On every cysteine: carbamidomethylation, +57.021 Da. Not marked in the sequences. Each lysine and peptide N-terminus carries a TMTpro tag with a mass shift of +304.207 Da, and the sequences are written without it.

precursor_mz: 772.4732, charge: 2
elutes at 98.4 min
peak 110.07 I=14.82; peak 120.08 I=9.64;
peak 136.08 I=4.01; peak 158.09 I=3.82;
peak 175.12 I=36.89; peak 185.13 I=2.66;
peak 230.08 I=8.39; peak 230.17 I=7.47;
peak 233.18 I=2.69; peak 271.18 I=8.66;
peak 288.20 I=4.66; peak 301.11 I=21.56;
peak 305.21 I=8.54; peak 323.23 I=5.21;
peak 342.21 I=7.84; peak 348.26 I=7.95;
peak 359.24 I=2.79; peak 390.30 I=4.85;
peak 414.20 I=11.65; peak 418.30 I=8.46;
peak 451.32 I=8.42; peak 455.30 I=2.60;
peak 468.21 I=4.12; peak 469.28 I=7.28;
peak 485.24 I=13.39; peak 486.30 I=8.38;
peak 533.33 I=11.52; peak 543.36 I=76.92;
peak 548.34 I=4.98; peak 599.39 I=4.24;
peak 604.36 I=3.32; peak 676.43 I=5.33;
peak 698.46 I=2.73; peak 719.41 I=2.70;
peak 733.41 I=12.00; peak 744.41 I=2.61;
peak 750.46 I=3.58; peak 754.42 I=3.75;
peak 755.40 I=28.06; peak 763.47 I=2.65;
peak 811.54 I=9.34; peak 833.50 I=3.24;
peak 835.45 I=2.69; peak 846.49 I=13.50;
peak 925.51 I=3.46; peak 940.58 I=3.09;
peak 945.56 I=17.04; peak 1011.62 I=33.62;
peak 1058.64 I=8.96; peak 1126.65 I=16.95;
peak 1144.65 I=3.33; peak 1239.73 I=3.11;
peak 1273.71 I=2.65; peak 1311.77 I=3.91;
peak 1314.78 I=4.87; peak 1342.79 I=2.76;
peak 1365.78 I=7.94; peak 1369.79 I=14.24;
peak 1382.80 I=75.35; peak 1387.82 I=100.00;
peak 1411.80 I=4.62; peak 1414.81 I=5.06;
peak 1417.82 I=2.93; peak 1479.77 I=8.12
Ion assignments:
175.12	y1 +R
288.20	y2 +I
486.30	y4 +PT
599.39	y5 +L
698.46	y6 +V
811.54	y7 +L
940.58	y8 +E
1011.62	y9 +A
1126.65	y10 +D
418.30	b1 +I
533.33	b2 +D
604.36	b3 +A
733.41	b4 +E
846.49	b5 +L
945.56	b6 +V
1058.64	b7 +L
158.09	y1-NH3
271.18	y2-NH3
469.28	y4-NH3
390.30	a1
763.47	precursor-H2O^2+
305.21	cleaved tag
Sequence: IDAELVLPTIR
Probability correct: 99%
PTMs: only the fixed ones
Chemical formula: C64[13C]7H123N15[15N]2O20
Theoretical neutral mass: 1542.9306 Da
Mass error: +0.8 ppm
Cleavages seen: 9 of 10
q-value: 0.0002
Organism: Rattus norvegicus
Observed mass: 1542.932 Da
Order not shown by the fragments: P8-T9

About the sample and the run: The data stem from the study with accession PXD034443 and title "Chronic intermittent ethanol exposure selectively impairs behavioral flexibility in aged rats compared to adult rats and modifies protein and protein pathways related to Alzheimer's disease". The sample under study is from Rattus norvegicus. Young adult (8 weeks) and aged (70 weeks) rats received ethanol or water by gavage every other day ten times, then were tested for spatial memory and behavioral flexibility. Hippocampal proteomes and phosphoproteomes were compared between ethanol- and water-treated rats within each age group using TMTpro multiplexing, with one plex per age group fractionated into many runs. Experimental condition: material: hippocampus; time: young adult (8 weeks old at start); tmt mix: ethanol gavage and water gavage rats; fraction: 5. For digestion, trypsin was used. Measured on Q Exactive HF.